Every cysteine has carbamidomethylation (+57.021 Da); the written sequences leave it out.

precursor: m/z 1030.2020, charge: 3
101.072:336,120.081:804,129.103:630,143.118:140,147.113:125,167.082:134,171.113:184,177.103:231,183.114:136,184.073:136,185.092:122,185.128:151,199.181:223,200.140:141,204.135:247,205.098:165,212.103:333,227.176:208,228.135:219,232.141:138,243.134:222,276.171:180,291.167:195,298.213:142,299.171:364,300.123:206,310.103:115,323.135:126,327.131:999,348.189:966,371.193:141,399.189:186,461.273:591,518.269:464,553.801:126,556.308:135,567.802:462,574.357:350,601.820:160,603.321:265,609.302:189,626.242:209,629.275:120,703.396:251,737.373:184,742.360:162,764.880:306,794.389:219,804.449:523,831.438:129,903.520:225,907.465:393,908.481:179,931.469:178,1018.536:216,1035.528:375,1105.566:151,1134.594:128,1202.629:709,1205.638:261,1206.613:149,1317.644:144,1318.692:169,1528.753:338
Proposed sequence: GFFKEQGIQVALLEPNDPSDVTEIIGSGK (99%)
Chemical formula: C138H218N34O46; Precursor error: +2.5 ppm; Explained intensity: 87%; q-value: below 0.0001; From protein: 4-amino-5-hydroxymethyl-2-methylpyrimidine phosphate synthase (nmt-1, A7UXC1); Position in protein: 28-56; Measured neutral mass: 3087.584 Da; Residues the ladder does not order: G1-F2, F3-E5, L12-E14, P15-N16
Ion assignments:
- 101.072: immonium Q
- 120.081: immonium F
- 129.103: y1-H2O
- 143.118: internal-GI-CO
- 147.113: y1
- 167.082: internal-PS-H2O
- 171.113: internal-GI
- 177.103: a2
- 185.092: internal-PS
- 185.128: internal-AL
- 199.181: internal-LL-CO
- 200.140: internal-QV-CO
- 204.135: y2
- 205.098: b2
- 212.103: internal-PN
- 227.176: internal-LL
- 228.135: internal-QV
- 243.134: internal-LE
- 276.171: internal-FK
- 291.167: y3
- 298.213: internal-ALL
- 299.171: internal-QGI
- 327.131: internal-PND
- 348.189: y4
- 399.189: internal-PSDV
- 461.273: y5
- 518.269: b9(2+)
- 567.802: b10(2+)
- 574.357: y6
- 601.820: y12(2+)
- 603.321: b11(2+)
- 609.302: b5
- 626.242: internal-PNDPSD
- 629.275: internal-PSDVTE
- 703.396: y7
- 737.373: b6
- 764.880: y15(2+)
- 794.389: b7
- 804.449: y8
- 903.520: y9
- 907.465: b8
- 1018.536: y10
- 1035.528: b9
- 1105.566: y11
- 1134.594: b10
- 1202.629: y12
- 1205.638: b11
- 1317.644: y13
- 1528.753: y15

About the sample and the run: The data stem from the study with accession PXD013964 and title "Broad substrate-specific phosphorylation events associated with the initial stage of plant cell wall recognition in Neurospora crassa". The origin of the sample is Neurospora crassa. The sample: strain: FGSC 2489; genotype: wild type; medium: Vogel's salts, pre-grown on 2% sucrose; treatment: D-xylose; dose: 2 mM; time: 2 minute. The proteins underwent trypsin digestion. Measured on Q Exactive.